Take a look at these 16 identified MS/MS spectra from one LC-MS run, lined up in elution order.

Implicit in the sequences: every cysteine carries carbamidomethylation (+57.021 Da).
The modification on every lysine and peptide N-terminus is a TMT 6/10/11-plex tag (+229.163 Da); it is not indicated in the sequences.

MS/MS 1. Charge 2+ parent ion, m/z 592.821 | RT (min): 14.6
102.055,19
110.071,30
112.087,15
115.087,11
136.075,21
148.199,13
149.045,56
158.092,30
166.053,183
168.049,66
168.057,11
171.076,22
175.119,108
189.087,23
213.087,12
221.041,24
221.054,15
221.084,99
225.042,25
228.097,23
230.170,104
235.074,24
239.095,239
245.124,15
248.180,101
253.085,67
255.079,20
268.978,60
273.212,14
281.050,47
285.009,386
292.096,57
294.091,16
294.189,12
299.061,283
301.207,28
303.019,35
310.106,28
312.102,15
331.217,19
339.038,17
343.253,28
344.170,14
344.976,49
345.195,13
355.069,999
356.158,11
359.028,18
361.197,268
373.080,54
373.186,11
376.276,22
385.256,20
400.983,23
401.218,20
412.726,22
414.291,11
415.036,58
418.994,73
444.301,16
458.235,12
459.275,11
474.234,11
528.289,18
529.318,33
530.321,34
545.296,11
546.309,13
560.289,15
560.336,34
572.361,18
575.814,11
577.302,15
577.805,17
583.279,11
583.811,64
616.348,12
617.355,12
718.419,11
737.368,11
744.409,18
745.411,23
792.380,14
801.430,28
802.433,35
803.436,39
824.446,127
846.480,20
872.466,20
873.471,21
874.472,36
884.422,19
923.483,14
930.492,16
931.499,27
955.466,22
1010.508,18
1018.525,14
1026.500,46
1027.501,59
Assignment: TIQHDWR
Posterior probability: 90%
Formula: C50[13C]4H82N15[15N]O14 | Monoisotopic mass: 1183.6301 Da
Peak assignments: 110.071 imm. H; 112.087 imm. R-NH3; 158.092 y1-NH3; 175.119 y1; 230.170 intact tag; 331.217 b1; 344.170 y2-NH3; 361.197 y2; 412.726 b5 2+; 444.301 b2; 572.361 b3; 583.811 precursor-H2O 2+; 824.446 b5

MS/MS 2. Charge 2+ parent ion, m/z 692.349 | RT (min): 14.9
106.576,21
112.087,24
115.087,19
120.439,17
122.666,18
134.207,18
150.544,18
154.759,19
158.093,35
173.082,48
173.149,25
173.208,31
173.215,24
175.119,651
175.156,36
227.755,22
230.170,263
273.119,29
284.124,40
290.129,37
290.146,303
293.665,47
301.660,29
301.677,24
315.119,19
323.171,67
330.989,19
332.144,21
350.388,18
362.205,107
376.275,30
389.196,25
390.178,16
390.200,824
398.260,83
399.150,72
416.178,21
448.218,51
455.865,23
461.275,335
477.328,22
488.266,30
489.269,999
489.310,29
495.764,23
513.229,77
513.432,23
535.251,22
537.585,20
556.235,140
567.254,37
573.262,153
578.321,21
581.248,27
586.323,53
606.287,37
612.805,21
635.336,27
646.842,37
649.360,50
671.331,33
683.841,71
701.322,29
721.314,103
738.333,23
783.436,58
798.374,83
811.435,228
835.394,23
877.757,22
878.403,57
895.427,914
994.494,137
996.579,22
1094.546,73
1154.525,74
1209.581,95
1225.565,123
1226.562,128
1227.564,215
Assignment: CVPPQPGEDR
Posterior probability: 99%
Formula: C55[13C]4H95N16[15N]O19S | Monoisotopic mass: 1382.6815 Da
Peak assignments: 112.087 imm. R-NH3; 158.093 y1-NH3; 175.119 y1; 230.170 intact tag; 273.119 y2-NH3; 284.124 int PGE; 290.146 y2; 323.171 int PPQ; 362.205 a1; 390.200 b1; 399.150 int PGED; 448.218 y8 2+; 461.275 a2; 489.269 b2; 556.235 y5-NH3; 573.262 y5; 586.323 b3; 606.287 int PPQPGE; 683.841 precursor-NH3 2+; 701.322 y6; 783.436 a5; 798.374 y7; 811.435 b5; 878.403 y8-NH3; 895.427 y8; 994.494 y9; 1094.546 b8; 1209.581 b9

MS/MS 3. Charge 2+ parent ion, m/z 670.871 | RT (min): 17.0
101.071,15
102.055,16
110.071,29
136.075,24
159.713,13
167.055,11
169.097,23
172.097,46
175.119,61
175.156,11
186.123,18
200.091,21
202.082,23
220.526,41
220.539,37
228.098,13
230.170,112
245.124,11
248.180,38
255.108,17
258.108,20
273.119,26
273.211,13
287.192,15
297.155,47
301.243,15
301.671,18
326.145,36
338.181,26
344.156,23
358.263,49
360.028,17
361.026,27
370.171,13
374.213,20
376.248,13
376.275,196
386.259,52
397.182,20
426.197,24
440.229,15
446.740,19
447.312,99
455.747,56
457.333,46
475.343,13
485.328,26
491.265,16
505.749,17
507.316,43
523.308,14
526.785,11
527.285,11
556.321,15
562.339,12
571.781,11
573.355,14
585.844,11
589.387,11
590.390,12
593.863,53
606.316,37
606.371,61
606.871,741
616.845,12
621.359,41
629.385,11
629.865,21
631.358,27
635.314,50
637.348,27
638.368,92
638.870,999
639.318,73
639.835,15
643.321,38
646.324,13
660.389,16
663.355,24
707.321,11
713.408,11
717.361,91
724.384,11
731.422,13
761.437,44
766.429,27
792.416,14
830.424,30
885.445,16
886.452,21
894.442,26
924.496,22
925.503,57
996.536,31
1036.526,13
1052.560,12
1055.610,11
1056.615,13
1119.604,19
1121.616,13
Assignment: GVVM[Oxidation]M[Oxidation]DAK
Posterior probability: 90%
Formula: C51[13C]8H103N11[15N]2O17S2 | Monoisotopic mass: 1339.7245 Da
Peak assignments: 230.170 intact tag; 287.192 b1; 358.263 a2; 376.275 y1; 386.259 b2; 447.312 y2; 457.333 a3; 485.328 b3; 562.339 y3; 638.870 precursor-CH4SO 2+; 792.416 y5-CH4SO; 830.424 b6-CH4SO; 1036.526 y7-H2O

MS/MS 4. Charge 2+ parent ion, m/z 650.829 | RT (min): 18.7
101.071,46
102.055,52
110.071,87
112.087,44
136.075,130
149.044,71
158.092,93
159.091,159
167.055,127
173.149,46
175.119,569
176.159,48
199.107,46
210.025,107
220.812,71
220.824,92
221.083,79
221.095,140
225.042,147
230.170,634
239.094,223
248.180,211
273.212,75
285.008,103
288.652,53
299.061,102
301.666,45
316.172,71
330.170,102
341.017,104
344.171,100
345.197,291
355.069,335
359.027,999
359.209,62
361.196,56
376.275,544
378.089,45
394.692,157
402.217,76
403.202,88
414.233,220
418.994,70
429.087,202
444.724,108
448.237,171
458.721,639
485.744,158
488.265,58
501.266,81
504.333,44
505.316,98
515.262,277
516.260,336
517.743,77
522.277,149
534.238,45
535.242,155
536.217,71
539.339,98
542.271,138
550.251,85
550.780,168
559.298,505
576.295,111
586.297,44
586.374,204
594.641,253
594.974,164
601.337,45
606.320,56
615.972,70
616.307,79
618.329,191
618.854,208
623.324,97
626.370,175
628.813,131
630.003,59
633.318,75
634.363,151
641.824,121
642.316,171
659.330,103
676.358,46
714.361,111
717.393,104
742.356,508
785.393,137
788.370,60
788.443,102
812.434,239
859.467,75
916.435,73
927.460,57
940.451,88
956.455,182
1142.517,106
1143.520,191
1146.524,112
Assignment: DGNPEPTWR
Posterior probability: 99%
Formula: C54[13C]4H86N15[15N]O18 | Monoisotopic mass: 1299.6411 Da
Peak assignments: 102.055 imm. E; 112.087 imm. R-NH3; 158.092 y1-NH3; 159.091 imm. W; 175.119 y1; 230.170 intact tag; 344.171 y2-NH3; 345.197 b1; 361.196 y2; 402.217 b2; 488.265 a3; 516.260 b3; 542.271 y4-NH3; 559.298 y4; 641.824 precursor-H2O 2+; 642.316 precursor-NH3 2+; 714.361 a5; 742.356 b5; 785.393 y6; 940.451 b7; 956.455 y8

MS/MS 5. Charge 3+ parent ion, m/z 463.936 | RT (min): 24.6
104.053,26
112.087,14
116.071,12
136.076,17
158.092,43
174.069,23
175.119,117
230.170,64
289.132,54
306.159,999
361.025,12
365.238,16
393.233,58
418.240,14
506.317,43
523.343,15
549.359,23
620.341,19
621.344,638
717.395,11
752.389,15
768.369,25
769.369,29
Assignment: SAVTEAAIATAR
Posterior probability: 90%
Formula: C56[13C]4H105N16[15N]O20 | Monoisotopic mass: 1388.7826 Da
Peak assignments: 112.087 imm. R-NH3; 158.092 y1-NH3; 175.119 y1; 230.170 intact tag; 418.240 y4; 717.395 b5

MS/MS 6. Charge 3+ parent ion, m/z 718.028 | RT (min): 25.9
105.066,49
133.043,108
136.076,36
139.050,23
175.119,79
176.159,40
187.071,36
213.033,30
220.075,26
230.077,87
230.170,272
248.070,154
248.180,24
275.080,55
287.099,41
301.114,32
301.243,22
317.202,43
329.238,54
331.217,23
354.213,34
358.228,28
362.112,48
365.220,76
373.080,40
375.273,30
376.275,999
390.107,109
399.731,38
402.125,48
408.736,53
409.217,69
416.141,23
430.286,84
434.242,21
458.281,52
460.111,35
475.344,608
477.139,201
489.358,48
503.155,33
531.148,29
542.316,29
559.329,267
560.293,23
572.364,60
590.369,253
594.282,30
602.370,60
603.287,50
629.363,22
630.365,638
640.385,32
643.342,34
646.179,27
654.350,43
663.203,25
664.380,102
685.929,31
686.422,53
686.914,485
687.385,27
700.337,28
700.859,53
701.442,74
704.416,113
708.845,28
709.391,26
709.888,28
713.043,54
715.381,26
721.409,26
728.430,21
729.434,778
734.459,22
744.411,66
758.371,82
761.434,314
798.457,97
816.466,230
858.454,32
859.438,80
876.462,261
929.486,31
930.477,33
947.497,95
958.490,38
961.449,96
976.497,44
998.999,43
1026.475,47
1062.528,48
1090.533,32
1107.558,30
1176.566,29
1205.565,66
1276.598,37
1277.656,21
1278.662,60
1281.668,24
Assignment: SLEAVSCNDADGNDVK
Posterior probability: 99%
Formula: C82[13C]8H148N22[15N]2O34S | Monoisotopic mass: 2151.0520 Da
Peak assignments: 133.043 imm. C(cam); 187.071 int DA; 220.075 int SC-CO; 230.077 int ND; 230.170 intact tag; 248.070 int SC; 275.080 int CN; 287.099 int DGN; 301.114 int NDA; 317.202 b1; 362.112 int SCN; 376.275 y1; 390.107 int CND; 402.125 int DGND; 416.141 int NDAD; 430.286 b2; 475.344 y2; 477.139 int SCND; 559.329 b3; 572.364 y3-H2O; 590.369 y3; 602.370 a4; 630.365 b4; 687.385 y4-NH3; 701.442 a5; 704.416 y4; 729.434 b5; 744.411 y5-NH3; 761.434 y5; 798.457 b6-H2O; 816.466 b6; 858.454 y6-H2O; 859.438 y6-NH3; 876.462 y6; 929.486 y7-H2O; 930.477 y7-NH3; 947.497 y7; 958.490 b7-H2O; 976.497 b7; 1062.528 y8; 1090.533 b8; 1176.566 y9; 1205.565 b9; 1276.598 b10
Likely interfering peptide: VEQEMDVK, charge 2, m/z 718.40; its peaks: 458.281 b2; 715.381 b4; 721.409 y4; 961.449 b6; 1107.558 y7

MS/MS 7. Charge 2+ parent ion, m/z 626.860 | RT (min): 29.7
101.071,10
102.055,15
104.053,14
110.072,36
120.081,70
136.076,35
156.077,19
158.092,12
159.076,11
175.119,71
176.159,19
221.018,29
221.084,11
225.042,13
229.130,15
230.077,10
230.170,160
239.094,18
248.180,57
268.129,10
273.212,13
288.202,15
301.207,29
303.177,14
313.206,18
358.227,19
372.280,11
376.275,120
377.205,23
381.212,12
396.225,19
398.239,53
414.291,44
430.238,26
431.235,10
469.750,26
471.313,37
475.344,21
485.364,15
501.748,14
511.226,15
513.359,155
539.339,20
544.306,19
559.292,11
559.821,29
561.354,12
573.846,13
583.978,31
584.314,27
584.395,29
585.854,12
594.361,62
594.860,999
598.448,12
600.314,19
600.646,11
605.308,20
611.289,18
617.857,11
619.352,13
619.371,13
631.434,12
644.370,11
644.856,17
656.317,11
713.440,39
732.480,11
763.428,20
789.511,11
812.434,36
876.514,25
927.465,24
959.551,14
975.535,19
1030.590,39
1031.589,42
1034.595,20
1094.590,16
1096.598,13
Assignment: M[Oxidation]LGSGWK
Posterior probability: 90%
Formula: C51[13C]8H95N11[15N]2O14S | Monoisotopic mass: 1251.7051 Da
Peak assignments: 104.053 imm. M; 230.170 intact tag; 376.275 y1; 377.205 b1; 594.860 precursor-CH4SO 2+; 617.857 precursor-H2O 2+; 619.371 y3; 763.428 y5; 876.514 y6

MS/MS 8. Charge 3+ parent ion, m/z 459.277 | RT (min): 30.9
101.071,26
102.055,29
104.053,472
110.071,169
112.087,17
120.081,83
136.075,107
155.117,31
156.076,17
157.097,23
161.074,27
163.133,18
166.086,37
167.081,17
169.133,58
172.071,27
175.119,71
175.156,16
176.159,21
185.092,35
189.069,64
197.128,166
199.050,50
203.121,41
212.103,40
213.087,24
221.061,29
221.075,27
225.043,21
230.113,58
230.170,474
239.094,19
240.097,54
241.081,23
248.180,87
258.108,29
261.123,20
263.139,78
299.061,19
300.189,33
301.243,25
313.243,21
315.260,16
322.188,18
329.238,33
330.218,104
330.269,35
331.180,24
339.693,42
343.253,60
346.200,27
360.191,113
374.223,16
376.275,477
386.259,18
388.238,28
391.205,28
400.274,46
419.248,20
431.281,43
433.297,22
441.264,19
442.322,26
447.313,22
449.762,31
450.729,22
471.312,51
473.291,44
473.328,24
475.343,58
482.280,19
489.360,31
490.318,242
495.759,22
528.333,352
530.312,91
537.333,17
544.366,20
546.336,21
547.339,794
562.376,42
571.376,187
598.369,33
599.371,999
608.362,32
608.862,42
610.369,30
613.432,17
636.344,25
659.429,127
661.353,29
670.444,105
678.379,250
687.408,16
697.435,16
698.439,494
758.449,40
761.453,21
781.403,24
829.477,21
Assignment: LGAGAVMGNK
Posterior probability: 99%
Formula: C54[13C]8H108N14[15N]2O16S | Monoisotopic mass: 1374.8059 Da
Peak assignments: 104.053 imm. M; 161.074 int MG-CO; 172.071 int GN; 189.069 int MG; 230.170 intact tag; 315.260 a1; 331.180 y4-NH3 2+; 339.693 y4 2+; 343.253 b1; 376.275 y1; 400.274 b2; 471.312 b3; 473.291 y2-NH3; 490.318 y2; 528.333 b4; 530.312 y3-NH3; 547.339 y3; 571.376 a5; 599.371 b5; 661.353 y4-NH3; 670.444 a6; 678.379 y4; 698.439 b6; 829.477 b7

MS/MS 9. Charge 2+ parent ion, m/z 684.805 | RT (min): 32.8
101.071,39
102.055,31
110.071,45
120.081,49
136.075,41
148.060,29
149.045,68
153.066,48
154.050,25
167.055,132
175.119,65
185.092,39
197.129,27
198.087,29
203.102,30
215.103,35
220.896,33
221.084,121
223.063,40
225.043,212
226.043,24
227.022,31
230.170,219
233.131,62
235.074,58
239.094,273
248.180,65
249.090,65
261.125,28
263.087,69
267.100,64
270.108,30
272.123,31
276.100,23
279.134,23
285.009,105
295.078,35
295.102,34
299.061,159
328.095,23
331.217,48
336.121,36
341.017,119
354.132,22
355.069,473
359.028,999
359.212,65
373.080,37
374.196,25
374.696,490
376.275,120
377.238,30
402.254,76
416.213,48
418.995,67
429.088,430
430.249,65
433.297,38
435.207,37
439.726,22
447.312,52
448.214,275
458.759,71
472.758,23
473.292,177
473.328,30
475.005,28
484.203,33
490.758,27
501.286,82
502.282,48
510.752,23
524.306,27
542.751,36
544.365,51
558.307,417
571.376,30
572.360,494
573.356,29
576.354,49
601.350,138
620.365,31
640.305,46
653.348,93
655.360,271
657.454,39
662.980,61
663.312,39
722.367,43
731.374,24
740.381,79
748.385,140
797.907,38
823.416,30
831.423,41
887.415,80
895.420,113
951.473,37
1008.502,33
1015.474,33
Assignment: FFESM[Oxidation]QSM[Oxidation]T
Posterior probability: 90%
Formula: C56[13C]4H90N11[15N]O20S2 | Monoisotopic mass: 1367.5940 Da
Peak assignments: 101.071 imm. Q; 102.055 y1-H2O; 120.081 imm. F; 203.102 y2-CH4SO; 230.170 intact tag; 249.090 y2-H2O; 267.100 y2; 336.121 y3-H2O; 354.132 y3; 377.238 b1; 524.306 b2; 653.348 b3; 722.367 b4-H2O; 740.381 b4; 823.416 b5-CH4SO; 887.415 b5; 951.473 b6-CH4SO; 1015.474 b6
Likely interfering peptide: ASNVM[Oxidation]M[Oxidation]IVDE, charge 2, m/z 685.33; its peaks: 148.060 y1; 263.087 y2; 502.282 b3; 601.350 b4; 748.385 b5; 895.420 b6; 1008.502 b7

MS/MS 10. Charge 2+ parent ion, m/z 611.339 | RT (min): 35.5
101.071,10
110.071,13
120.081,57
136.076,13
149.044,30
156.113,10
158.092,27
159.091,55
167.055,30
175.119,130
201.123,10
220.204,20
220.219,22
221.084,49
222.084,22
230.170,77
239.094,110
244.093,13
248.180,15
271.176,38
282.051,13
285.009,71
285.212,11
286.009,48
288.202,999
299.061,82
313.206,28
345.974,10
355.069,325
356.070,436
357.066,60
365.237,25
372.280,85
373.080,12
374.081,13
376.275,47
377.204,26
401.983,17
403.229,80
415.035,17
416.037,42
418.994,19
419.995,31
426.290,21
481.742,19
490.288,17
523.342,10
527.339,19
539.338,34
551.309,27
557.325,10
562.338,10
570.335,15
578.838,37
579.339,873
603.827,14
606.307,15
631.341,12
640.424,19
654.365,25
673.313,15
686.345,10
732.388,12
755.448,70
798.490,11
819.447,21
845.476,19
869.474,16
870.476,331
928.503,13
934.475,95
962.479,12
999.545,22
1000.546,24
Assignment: M[Oxidation]ITLDDLR
Posterior probability: 99%
Formula: C49[13C]4H93N12[15N]O17S | Monoisotopic mass: 1220.6638 Da
Peak assignments: 158.092 y1-NH3; 175.119 y1; 230.170 intact tag; 271.176 y2-NH3; 288.202 y2; 377.204 b1; 403.229 y3; 426.290 b2-CH4SO; 490.288 b2; 527.339 b3-CH4SO; 579.339 precursor-CH4SO 2+; 631.341 y5; 640.424 b4-CH4SO; 732.388 y6; 755.448 b5-CH4SO; 819.447 b5; 845.476 y7; 870.476 b6-CH4SO; 934.475 b6

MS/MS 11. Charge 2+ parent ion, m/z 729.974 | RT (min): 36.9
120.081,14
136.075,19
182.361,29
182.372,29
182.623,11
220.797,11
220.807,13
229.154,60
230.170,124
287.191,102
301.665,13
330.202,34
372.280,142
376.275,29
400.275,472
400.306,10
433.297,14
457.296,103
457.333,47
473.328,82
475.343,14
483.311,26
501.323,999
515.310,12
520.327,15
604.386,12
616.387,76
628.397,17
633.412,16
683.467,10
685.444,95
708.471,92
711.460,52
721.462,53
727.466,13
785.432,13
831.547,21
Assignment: REIVVLSGK
Posterior probability: 90%
Formula: C60[13C]8H121N15[15N]2O17 | Monoisotopic mass: 1457.9335 Da
Peak assignments: 230.170 intact tag; 376.275 y1; 433.297 y2; 515.310 b2; 520.327 y3; 616.387 y4-NH3; 628.397 b3; 633.412 y4; 721.462 precursor-NH3 2+; 727.466 b4; 831.547 y6

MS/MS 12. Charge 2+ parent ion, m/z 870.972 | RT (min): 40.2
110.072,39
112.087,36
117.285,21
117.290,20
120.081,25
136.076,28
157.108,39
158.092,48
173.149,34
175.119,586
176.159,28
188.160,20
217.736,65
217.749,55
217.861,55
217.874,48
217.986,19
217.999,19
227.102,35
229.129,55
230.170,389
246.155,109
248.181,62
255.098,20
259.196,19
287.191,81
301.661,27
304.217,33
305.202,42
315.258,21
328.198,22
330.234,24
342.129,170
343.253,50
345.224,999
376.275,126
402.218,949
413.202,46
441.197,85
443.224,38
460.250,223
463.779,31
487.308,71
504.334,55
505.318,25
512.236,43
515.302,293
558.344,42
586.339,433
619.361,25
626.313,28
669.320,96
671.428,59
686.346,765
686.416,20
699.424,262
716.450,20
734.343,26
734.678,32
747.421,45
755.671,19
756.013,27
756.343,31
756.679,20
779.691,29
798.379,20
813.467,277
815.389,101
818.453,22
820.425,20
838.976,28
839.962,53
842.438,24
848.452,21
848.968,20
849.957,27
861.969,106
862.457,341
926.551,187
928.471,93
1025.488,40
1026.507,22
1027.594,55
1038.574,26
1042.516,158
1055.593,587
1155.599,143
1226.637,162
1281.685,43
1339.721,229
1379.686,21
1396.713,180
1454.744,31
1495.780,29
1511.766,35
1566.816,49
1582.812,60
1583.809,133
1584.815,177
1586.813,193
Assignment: GDIALNLEPEDVAR
Posterior probability: 99%
Formula: C72[13C]4H126N19[15N]O26 | Monoisotopic mass: 1739.9257 Da
Peak assignments: 112.087 imm. R-NH3; 157.108 y1-H2O; 158.092 y1-NH3; 175.119 y1; 227.102 int EP; 229.129 y2-NH3; 230.170 intact tag; 246.155 y2; 259.196 a1; 287.191 b1; 328.198 y3-NH3; 342.129 int PED; 345.224 y3; 402.218 b2; 441.197 int PEDV; 443.224 y4-NH3; 460.250 y4; 487.308 a3; 512.236 int PEDVA; 515.302 b3; 558.344 a4; 586.339 b4; 669.320 y6-NH3; 671.428 a5; 686.346 y6; 699.424 b5; 813.467 b6; 815.389 y7; 861.969 precursor-H2O 2+; 862.457 precursor-NH3 2+; 926.551 b7; 928.471 y8; 1025.488 y9-NH3; 1027.594 a8; 1038.574 b8-NH3; 1042.516 y9; 1055.593 b8; 1155.599 y10; 1226.637 y11; 1281.685 b10; 1339.721 y12; 1379.686 b11-NH3; 1396.713 b11; 1454.744 y13; 1495.780 b12; 1566.816 b13

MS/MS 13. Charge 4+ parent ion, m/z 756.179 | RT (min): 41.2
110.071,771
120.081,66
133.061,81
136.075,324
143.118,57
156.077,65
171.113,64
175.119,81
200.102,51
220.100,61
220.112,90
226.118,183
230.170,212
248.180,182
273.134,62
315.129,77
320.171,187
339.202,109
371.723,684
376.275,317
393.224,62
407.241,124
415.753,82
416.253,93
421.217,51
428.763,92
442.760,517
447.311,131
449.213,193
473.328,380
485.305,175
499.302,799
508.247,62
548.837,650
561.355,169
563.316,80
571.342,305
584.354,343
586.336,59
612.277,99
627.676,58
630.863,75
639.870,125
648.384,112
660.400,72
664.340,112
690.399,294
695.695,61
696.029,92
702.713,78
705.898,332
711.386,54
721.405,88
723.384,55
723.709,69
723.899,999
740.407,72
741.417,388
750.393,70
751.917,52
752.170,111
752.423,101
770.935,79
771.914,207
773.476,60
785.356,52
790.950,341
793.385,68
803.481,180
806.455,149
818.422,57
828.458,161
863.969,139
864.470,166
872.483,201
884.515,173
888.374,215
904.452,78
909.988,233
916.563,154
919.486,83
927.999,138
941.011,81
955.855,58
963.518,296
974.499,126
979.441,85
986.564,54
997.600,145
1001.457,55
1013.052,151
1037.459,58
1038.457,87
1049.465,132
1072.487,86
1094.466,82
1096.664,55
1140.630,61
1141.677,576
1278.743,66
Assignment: RAGIDAAIVAQDAVYHPQLIENAK
Posterior probability: 99%
Formula: C129[13C]8H223N35[15N]2O39 | Monoisotopic mass: 3020.6813 Da
Peak assignments: 110.071 imm. H; 136.075 imm. Y; 143.118 int GI-CO; 171.113 int GI; 200.102 int AQ; 226.118 int PQ; 230.170 intact tag; 315.129 int AQD; 339.202 int PQL; 371.723 b5 2+; 376.275 y1; 407.241 b6 2+; 442.760 b7 2+; 447.311 y2; 499.302 b8 2+; 548.837 b9 2+; 561.355 y3; 571.342 y8 2+; 584.354 b10 2+; 627.676 b16 3+; 630.863 y9-H2O 2+; 639.870 y9 2+; 648.384 b11 2+; 690.399 y4; 702.713 b18 3+; 705.898 b12 2+; 721.405 y10 2+; 740.407 b19 3+; 741.417 b13 2+; 751.917 precursor-NH3 4+; 752.170 precursor-NH3 4+ isotope; 752.423 precursor-NH3 4+ 2nd isotope; 770.935 y11 2+; 790.950 b14 2+; 803.481 y5; 806.455 y12 2+; 863.969 y13 2+; 864.470 y13 2+ isotope; 872.483 b15 2+; 884.515 b7; 916.563 y6; 919.486 y14-NH3 2+; 927.999 y14 2+; 941.011 b16 2+; 963.518 y15 2+; 997.600 b8; 1013.052 y16 2+; 1096.664 b9; 1140.630 y19 2+; 1141.677 y8; 1278.743 y9
Likely interfering peptide: YGYCDIAVDGEEGVDAFR, charge 3, m/z 755.68; its peaks: 175.119 y1; 393.224 y3; 508.247 y4; 664.340 y6; 793.385 y7; 888.374 b5; 979.441 y9; 1001.457 b6; 1094.466 y10

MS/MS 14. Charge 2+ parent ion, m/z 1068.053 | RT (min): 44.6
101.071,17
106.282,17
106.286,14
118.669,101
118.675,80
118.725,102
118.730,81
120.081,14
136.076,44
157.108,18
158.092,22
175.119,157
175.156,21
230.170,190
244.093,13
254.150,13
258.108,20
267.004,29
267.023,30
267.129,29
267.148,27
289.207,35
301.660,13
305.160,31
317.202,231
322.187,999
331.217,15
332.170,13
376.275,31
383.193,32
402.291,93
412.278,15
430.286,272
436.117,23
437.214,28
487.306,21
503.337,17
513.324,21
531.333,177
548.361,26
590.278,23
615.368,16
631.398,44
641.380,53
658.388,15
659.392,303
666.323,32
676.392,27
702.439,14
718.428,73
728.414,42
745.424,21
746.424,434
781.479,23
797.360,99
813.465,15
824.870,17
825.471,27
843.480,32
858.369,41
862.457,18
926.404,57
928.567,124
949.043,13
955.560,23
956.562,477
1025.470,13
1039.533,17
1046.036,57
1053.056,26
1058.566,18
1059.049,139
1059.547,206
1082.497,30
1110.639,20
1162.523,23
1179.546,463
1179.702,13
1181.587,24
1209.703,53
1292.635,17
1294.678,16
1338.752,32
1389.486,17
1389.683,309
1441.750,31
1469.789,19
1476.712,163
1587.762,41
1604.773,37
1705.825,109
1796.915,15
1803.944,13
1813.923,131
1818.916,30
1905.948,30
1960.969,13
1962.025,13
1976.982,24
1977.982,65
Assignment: SITQSPIPGVEMTQDFR
Posterior probability: 99%
Formula: C90[13C]4H152N23[15N]O30S | Monoisotopic mass: 2134.0931 Da
Peak assignments: 101.071 imm. Q; 120.081 imm. F; 157.108 y1-H2O; 158.092 y1-NH3; 175.119 y1; 230.170 intact tag; 244.093 int QD; 254.150 int PGV; 289.207 a1; 305.160 y2-NH3; 317.202 b1; 322.187 y2; 383.193 int PGVE; 402.291 a2; 412.278 b2-H2O; 430.286 b2; 437.214 y3; 503.337 a3; 513.324 b3-H2O; 531.333 b3; 590.278 y10 2+; 631.398 a4; 641.380 b4-H2O; 659.392 b4; 666.323 y5; 718.428 a5; 728.414 b5-H2O; 746.424 b5; 797.360 y6; 825.471 b6-H2O; 843.480 b6; 926.404 y7; 928.567 a7; 956.562 b7; 1025.470 y8; 1059.049 precursor-H2O 2+; 1059.547 precursor-NH3 2+; 1082.497 y9; 1110.639 b9; 1162.523 y10-NH3; 1179.546 y10; 1209.703 b10; 1292.635 y11; 1338.752 b11; 1389.683 y12; 1469.789 b12; 1476.712 y13; 1604.773 y14; 1705.825 y15; 1813.923 b15; 1818.916 y16

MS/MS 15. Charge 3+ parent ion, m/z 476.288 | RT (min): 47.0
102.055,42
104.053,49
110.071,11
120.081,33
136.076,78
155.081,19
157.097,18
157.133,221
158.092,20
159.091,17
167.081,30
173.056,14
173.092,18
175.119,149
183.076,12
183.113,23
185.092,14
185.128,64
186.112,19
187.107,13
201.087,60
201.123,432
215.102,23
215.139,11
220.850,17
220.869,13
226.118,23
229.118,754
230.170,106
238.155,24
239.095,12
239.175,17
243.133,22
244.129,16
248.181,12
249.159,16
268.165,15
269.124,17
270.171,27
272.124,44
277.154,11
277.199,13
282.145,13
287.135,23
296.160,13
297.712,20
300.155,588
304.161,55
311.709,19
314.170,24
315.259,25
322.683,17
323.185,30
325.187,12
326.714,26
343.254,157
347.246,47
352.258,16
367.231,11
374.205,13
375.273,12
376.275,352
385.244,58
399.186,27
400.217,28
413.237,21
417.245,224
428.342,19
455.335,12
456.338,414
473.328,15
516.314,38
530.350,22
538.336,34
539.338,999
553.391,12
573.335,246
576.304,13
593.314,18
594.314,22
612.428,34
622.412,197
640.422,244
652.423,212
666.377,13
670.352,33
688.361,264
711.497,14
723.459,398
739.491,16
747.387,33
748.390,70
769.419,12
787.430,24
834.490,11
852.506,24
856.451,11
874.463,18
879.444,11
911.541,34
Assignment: LLPSVDGVLER
Posterior probability: 99%
Formula: C61[13C]4H112N15[15N]O19 | Monoisotopic mass: 1425.8394 Da
Peak assignments: 102.055 imm. E; 158.092 y1-NH3; 175.119 y1; 230.170 intact tag; 272.124 int VDG; 287.135 y2-NH3; 304.161 y2; 315.259 a1; 343.254 b1; 399.186 int PSVD; 400.217 y3-NH3; 417.245 y3; 428.342 a2; 456.338 b2; 516.314 y4; 553.391 b3; 573.335 y5; 612.428 a4; 622.412 b4-H2O; 640.422 b4; 670.352 y6-H2O; 688.361 y6; 711.497 a5; 739.491 b5; 769.419 y7-H2O; 787.430 y7; 856.451 y8-H2O; 874.463 y8; 911.541 b7

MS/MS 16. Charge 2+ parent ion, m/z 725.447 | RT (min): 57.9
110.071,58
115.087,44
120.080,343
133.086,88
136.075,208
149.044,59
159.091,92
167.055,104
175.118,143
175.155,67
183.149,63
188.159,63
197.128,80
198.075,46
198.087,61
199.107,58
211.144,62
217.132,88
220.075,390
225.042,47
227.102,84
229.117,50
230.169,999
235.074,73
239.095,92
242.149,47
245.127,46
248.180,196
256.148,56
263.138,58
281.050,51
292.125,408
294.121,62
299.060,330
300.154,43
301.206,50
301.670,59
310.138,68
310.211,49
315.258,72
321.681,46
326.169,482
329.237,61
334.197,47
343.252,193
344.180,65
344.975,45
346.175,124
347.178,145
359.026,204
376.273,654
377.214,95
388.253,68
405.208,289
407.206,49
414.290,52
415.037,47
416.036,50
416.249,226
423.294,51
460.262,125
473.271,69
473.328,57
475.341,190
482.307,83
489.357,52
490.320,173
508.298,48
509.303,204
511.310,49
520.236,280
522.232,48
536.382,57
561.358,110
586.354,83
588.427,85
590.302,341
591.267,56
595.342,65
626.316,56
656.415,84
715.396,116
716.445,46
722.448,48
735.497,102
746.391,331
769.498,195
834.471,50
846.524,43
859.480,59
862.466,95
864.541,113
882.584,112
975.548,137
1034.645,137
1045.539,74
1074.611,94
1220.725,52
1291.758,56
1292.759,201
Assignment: WGLEFLVK
Posterior probability: 99%
Formula: C66[13C]8H114N12[15N]2O15 | Monoisotopic mass: 1448.8797 Da
Peak assignments: 120.080 imm. F; 159.091 imm. W; 230.169 intact tag; 300.154 int GLE; 376.273 y1; 388.253 a1; 416.249 b1; 473.271 b2; 475.341 y2; 586.354 b3; 588.427 y3; 715.396 b4; 716.445 precursor-H2O 2+; 735.497 y4; 834.471 a5; 846.524 y5-H2O; 862.466 b5; 864.541 y5; 975.548 b6; 1034.645 y7; 1074.611 b7

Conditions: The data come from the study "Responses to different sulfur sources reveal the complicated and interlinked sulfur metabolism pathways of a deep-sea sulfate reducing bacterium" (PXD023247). Sample organism: Oceanidesulfovibrio marinus. Conditions of this sample: run type: fraction series; strain: CS1; material: cells. The protease here was trypsin. The spectra come from Q Exactive Plus, and fragmentation was by HCD.